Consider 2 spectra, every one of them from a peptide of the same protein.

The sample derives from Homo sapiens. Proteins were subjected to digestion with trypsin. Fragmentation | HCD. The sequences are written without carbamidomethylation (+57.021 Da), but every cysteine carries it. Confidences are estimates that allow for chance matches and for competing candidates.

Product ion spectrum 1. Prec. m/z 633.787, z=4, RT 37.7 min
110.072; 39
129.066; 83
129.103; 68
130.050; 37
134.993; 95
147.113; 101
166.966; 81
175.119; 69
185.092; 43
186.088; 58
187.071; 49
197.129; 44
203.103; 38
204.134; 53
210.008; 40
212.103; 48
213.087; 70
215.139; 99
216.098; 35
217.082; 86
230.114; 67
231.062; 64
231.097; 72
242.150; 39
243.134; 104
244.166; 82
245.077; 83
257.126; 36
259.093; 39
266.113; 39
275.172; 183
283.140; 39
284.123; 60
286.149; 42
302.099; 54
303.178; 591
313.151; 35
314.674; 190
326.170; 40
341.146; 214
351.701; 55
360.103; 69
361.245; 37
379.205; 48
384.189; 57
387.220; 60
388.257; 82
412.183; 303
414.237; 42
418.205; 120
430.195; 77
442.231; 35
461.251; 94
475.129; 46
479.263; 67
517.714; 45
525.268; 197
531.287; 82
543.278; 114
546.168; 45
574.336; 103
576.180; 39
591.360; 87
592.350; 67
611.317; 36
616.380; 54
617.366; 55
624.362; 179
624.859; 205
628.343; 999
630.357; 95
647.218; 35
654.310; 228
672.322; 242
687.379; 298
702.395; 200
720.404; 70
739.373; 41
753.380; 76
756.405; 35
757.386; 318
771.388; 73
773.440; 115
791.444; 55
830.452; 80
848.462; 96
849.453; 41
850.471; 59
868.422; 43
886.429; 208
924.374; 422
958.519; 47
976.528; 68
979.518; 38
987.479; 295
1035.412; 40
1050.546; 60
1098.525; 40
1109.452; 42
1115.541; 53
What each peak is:
175.119,y1
303.178,y2
418.205,y3
531.287,y4
628.343,y5
314.674,y5(2+)
757.386,y6
886.429,y7
987.479,y8
1115.541,y9
231.097,b2
430.195,b5
543.278,b6
672.322,b7
771.388,b8
286.149,y2-NH3
611.317,y5-NH3
739.373,y6-H2O
868.422,y7-H2O
213.087,b2-H2O
284.123,b3-H2O
341.146,b4-H2O
412.183,b5-H2O
525.268,b6-H2O
654.310,b7-H2O
753.380,b8-H2O
203.103,a2
129.066,internal-AG
187.071,internal-AD
212.103,internal-TQ-H2O
215.139,internal-LE-CO
217.082,internal-DT
230.114,internal-TQ
231.062,internal-DD
242.150,internal-GAL
243.134,internal-LE
245.077,internal-DE
259.093,internal-EE
302.099,internal-ADD
326.170,internal-PLD
360.103,internal-DDE
475.129,internal-DDED
Proposed peptide: ETAGALEVADDEDTQTEEPLDQR, very high

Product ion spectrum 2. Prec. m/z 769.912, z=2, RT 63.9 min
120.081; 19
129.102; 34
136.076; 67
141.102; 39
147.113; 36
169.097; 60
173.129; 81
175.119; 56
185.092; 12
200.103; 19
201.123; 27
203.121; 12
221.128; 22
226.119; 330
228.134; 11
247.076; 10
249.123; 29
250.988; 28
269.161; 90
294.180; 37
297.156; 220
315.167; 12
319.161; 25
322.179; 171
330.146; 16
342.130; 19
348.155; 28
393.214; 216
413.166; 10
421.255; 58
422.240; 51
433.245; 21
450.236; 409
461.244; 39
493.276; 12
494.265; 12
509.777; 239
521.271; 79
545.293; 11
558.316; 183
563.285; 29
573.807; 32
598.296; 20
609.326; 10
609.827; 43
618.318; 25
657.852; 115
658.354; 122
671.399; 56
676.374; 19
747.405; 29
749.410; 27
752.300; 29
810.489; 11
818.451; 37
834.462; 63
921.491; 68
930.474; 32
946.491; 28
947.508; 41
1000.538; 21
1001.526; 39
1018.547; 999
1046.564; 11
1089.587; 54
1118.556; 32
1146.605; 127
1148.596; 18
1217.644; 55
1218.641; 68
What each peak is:
175.119,y1
421.255,y3
558.316,y4
671.399,y5
834.462,y6
921.491,y7
461.244,y7(2+)
1018.547,y8
509.777,y8(2+)
1089.587,y9
545.293,y9(2+)
1146.605,y10
573.807,y10(2+)
657.852,y12(2+)
322.179,b3
393.214,b4
450.236,b5
521.271,b6
618.318,b7
1118.556,b11
1217.644,b12
609.326,b12(2+)
1000.538,y8-H2O
1001.526,y8-NH3
294.180,a3
422.240,a5
493.276,a6
141.102,internal-PA-CO
169.097,internal-PA
185.092,internal-PS
200.103,internal-AGA
226.119,internal-PAG
297.156,internal-PAGA
330.146,internal-PSY-H2O
348.155,internal-PSY
598.296,internal-PSYIH
120.081,F immonium
136.076,Y immonium
658.354,y12(2+)+i
1218.641,b12+i
Proposed peptide: (pyro)-QLPAGAPSYIHVFR, very high

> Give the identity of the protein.
Doublecortin domain-containing protein 2B (DCDC2B, A2VCK2).

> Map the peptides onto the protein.
QLPAGAPSYIHVFR (122-135), ETAGALEVADDEDTQTEEPLDQR (297-319).

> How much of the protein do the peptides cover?
The peptides include 37 of the 349 residues of the protein (11%).